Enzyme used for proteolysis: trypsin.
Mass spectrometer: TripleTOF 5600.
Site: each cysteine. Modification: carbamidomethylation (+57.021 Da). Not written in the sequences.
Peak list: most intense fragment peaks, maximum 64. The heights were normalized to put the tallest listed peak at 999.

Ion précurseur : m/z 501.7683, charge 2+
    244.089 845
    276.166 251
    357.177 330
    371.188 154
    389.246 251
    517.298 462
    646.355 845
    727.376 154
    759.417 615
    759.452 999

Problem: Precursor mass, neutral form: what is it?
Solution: 1001.522 Da; that is (m/z − 1.00728) times 2.

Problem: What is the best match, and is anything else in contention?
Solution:
- DQLEQITR (prob. 0.90)

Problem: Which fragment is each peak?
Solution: {"b2": 244.089, "y2": 276.166, "b3": 357.177, "y3": 389.246, "y5": 646.355, "b6": 727.376}

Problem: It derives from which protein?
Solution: Transcriptional repressor MprA (mprA, P0ACS1), residues 149 to 156.

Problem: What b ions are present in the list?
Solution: b2, b3 and b6.